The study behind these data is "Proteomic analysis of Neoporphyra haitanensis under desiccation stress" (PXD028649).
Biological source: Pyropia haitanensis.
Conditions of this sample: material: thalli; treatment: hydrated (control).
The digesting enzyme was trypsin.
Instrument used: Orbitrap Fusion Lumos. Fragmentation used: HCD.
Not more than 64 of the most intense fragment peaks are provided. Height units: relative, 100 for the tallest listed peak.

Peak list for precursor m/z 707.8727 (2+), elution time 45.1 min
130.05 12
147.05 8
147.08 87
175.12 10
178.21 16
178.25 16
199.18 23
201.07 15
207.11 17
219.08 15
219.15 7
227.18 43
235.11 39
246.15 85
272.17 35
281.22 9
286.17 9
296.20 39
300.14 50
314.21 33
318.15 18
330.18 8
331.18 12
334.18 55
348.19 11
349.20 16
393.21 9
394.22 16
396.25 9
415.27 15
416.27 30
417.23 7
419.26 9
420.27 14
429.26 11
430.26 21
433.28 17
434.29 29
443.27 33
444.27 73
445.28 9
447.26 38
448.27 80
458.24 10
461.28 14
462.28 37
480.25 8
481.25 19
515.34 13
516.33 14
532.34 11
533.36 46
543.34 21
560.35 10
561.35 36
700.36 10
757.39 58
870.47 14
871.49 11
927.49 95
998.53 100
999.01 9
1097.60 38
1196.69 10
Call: not identified
Measured neutral mass: 1413.731 Da